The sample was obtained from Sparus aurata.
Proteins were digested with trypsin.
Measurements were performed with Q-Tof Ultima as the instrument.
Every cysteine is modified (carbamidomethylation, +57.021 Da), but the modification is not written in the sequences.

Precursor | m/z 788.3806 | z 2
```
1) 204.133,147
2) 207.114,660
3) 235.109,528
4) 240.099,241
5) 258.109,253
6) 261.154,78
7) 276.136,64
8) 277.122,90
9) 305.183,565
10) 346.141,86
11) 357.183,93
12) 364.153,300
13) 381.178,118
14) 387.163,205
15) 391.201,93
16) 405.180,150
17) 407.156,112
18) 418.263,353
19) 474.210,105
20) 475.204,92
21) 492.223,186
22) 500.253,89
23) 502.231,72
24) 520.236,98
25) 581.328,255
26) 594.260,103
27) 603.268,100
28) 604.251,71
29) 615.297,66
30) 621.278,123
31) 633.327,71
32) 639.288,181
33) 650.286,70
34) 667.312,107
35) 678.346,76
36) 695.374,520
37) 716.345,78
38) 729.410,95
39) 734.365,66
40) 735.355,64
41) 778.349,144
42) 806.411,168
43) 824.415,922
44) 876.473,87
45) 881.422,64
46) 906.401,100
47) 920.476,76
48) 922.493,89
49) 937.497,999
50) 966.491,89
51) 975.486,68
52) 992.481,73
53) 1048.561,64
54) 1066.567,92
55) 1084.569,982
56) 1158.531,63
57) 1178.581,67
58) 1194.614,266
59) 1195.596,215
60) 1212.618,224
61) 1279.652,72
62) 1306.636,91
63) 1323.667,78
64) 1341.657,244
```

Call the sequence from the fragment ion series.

The neutral mass calculated from the precursor m/z 788.3806 and charge 2+ is 1574.747 Da.

y fragments, read from the C-terminus, starting with one water and one proton (19.018):
y2 204.133: +185.115 = a gap that may be G + K (this step gives no order)
y3 305.183: +101.050 = T
y4 418.263: +113.080 = L/I
y5 581.328: +163.065 = Y
y6 695.374: +114.046 = N
y7 824.415: +129.041 = E
y8 937.497: +113.082 = L/I
y9 1084.569: +147.072 = F
y10 1212.618: +128.049 = Q
y11 1341.657: +129.039 = E
From the last y ion to the whole peptide (MH+): 234.10 = a gap that may be A + Y, or F + S, or H + P (this step gives no order)

Start at 1.007 (a proton) and follow the b series from the N-terminus:
b2 235.109: +234.102 = a gap that may be A + Y, or F + S, or H + P (this step gives no order)
b3 364.153: +129.044 = E
b5 639.288: +275.135 = a gap that may be F + Q, or K + M(+15.99) (this step gives no order)
b(n) 1158.531: +519.243 = a stretch of undetermined residues

So far the sequence reads (234.102 Da)EQFLENYLT(185.115 Da), with masses in place of the unread parts. Read L as L or I.

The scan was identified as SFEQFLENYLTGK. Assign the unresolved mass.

Gap 234.102 -> SF (234.100)
Gap 185.115 -> GK (185.116)
Peptide mass: 1574.762 Da (calculated).

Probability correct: 0.99
Peak annotations: 204.133 (y2), 305.183 (y3), 418.263 (y4), 581.328 (y5), 695.374 (y6), 824.415 (y7), 937.497 (y8), 1084.569 (y9), 1212.618 (y10), 1341.657 (y11), 235.109 (b2), 364.153 (b3), 639.288 (b5), 1158.531 (b9), 678.346 (y6-NH3), 806.411 (y7-H2O), 920.476 (y8-NH3), 1066.567 (y9-H2O), 1194.614 (y10-H2O), 1195.596 (y10-NH3), 1323.667 (y11-H2O), 346.141 (b3-H2O), 621.278 (b5-H2O), 734.365 (b6-H2O), 207.114 (a2), 240.099 (int(EQ-H2O)), 258.109 (int(EQ)), 276.136 (int(QF)), 391.201 (int(NYL)), 405.180 (int(FEQ)), 407.156 (int(ENY))